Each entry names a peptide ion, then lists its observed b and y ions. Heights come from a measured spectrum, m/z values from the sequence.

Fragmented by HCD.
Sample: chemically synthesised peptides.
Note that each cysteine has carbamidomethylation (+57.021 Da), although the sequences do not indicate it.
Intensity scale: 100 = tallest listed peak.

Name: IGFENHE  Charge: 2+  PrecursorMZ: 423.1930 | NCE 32
148.060 = 2 (y1)
171.113 = 15 (b2)
285.119 = 57 (y2)
338.140 = 4 (y5 2+)
399.162 = 30 (y3)
528.205 = 23 (y4)
675.273 = 25 (y5)
732.295 = 100 (y6)

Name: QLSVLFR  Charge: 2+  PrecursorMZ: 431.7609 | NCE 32
175.119 = 24 (y1)
242.150 = 4 (b2)
322.187 = 24 (y2)
435.271 = 66 (y3)
534.340 = 19 (y4)
621.372 = 100 (y5)
734.456 = 9 (y6)

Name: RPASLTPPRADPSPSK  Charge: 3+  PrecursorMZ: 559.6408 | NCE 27
147.113 = 3 (y1)
331.198 = 8 (y3)
515.282 = 34 (y5)
581.820 = 100 (b11 2+)
626.362 = 1 (b6)
673.862 = 14 (b13 2+)
760.907 = 2 (y15 2+)
765.905 = 8 (b15 2+)

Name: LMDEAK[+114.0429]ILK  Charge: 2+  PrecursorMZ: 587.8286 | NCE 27
147.113 = 12 (y1)
245.132 = 13 (b2)
260.197 = 4 (y2)
360.159 = 6 (b3)
373.281 = 5 (y3)
465.766 = 4 (y7 2+)
489.201 = 2 (b4)
531.287 = 16 (y8 2+)
615.419 = 7 (y4)
686.456 = 13 (y5)
802.376 = 4 (b6)
815.499 = 13 (y6)
915.460 = 7 (b7)
930.525 = 100 (y7)
1028.544 = 6 (b8)
1061.566 = 22 (y8)

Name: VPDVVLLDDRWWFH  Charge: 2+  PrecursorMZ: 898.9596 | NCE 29
156.077 = 100 (y1)
197.128 = 8 (b2)
303.145 = 44 (y2)
312.155 = 73 (b3)
411.224 = 72 (b4)
489.224 = 8 (y3)
510.292 = 30 (b5)
623.376 = 15 (b6)
644.317 = 7 (y9 2+)
654.851 = 2 (b11 2+)
675.304 = 5 (y4)
693.851 = 7 (y10 2+)
736.460 = 4 (b7)
743.385 = 14 (y11 2+)
747.891 = 3 (b12 2+)
800.899 = 6 (y12 2+)
821.425 = 3 (b13 2+)
831.405 = 19 (y5)
849.425 = 70 (y13 2+)
851.487 = 5 (b8)
946.432 = 27 (y6)
966.514 = 5 (b9)
1061.459 = 35 (y7)
1122.615 = 5 (b10)
1174.543 = 50 (y8)
1287.627 = 62 (y9)
1308.695 = 8 (b11)
1386.695 = 37 (y10)
1485.764 = 6 (y11)
1494.774 = 23 (b12)
1600.791 = 13 (y12)
1641.842 = 36 (b13)
1697.844 = 2 (y13)

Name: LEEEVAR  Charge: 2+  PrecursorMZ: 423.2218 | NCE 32
175.119 = 62 (y1)
243.134 = 28 (b2)
246.156 = 16 (y2)
345.224 = 17 (y3)
474.267 = 31 (y4)
603.310 = 100 (y5)
732.352 = 70 (y6)

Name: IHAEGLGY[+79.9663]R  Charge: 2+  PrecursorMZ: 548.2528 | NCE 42
175.119 = 32 (y1)
251.150 = 82 (b2)
322.187 = 21 (b3)
418.149 = 3 (y2)
475.170 = 11 (y3)
491.711 = 26 (y8 2+)
508.251 = 3 (b5)
588.254 = 8 (y4)
645.276 = 55 (y5)
774.318 = 27 (y6)
845.355 = 100 (y7)
982.414 = 3 (y8)